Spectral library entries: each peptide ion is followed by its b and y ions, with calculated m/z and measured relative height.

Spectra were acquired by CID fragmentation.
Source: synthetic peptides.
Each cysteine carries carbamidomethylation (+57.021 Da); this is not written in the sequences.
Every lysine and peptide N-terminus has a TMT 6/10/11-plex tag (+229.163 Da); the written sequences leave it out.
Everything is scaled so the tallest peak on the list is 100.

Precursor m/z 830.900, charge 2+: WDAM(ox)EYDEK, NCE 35
376.276	23	y_1
416.250	13	b_1
505.318	100	y_2
530.247	3	y_6++
531.276	78	b_2
602.314	13	b_3
620.345	8	y_3
749.349	5	b_4
783.409	23	y_4
878.392	10	b_5
912.451	11	y_5
1041.455	4	b_6
1059.487	5	y_6
1130.524	37	y_7
1156.482	57	b_7
1245.551	10	y_8
1285.524	12	b_8

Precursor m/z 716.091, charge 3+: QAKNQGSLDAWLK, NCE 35
358.229	6	b_1
376.276	32	y_1
393.766	4	b_3++
429.266	2	b_2
431.255	3	y_5++
450.787	4	b_4++
487.797	2	y_6++
489.360	24	y_2
514.816	20	b_5++
531.313	2	y_7++
543.327	11	b_6++
586.843	20	b_7++
623.853	3	y_9++
643.385	21	b_8++
675.439	37	y_3
680.875	14	y_10++
700.899	100	b_9++
736.417	40	b_10++
746.476	36	y_4
786.524	4	b_3
829.457	27	b_11++
859.504	3	y_11++
861.503	13	y_5
885.999	12	b_12++
895.022	11	y_12++
900.567	4	b_4
974.587	5	y_6
1061.619	2	y_7
1085.647	1	b_6
1118.641	6	y_8
1246.699	1	y_9
1360.742	2	y_10
1400.790	2	b_9
1471.827	1	b_10

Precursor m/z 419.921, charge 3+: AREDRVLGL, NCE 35
132.102	6	y_1
189.123	18	y_2
229.158	16	b_2++
293.679	11	b_3++
301.207	4	b_1
302.207	44	y_3
351.193	100	b_4++
401.276	5	y_4
429.243	8	b_5++
478.777	3	b_6++
535.319	6	b_7++
557.377	37	y_5
563.830	15	b_8++
672.404	9	y_6
701.378	3	b_4
801.446	4	y_7

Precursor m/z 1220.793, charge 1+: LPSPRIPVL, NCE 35
343.254	5	b_1
440.307	2	b_2
441.307	2	y_4
527.339	20	b_3
624.392	2	b_4
694.461	29	y_6
780.493	76	b_5
781.493	9	y_7
878.546	40	y_8
893.577	30	b_6
990.630	32	b_7
1089.698	100	b_8

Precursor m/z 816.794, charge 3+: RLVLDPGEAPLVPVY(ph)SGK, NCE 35
356.258	1	b_4++
376.276	2	y_1
413.771	24	b_5++
431.717	1	y_5++
433.297	3	y_2
480.244	52	y_6++
490.808	1	b_7++
520.329	6	y_3
529.778	4	y_7++
555.329	8	b_8++
590.848	8	b_9++
598.424	2	b_3
634.846	11	y_9++
639.374	6	b_10++
670.365	4	y_10++
695.916	35	b_11++
711.508	3	b_4
745.451	100	b_12++
763.359	11	y_4
793.977	1	b_13++
826.535	44	b_5
843.511	3	b_14++
862.427	4	y_5
869.437	1	y_14++
959.480	87	y_6
965.026	1	b_15++
1058.548	7	y_7
1109.652	3	b_8
1171.633	1	y_8
1180.689	8	b_9
1268.685	7	y_9
1339.722	2	y_10
1390.826	2	b_11
1489.894	13	b_12
1622.839	5	y_13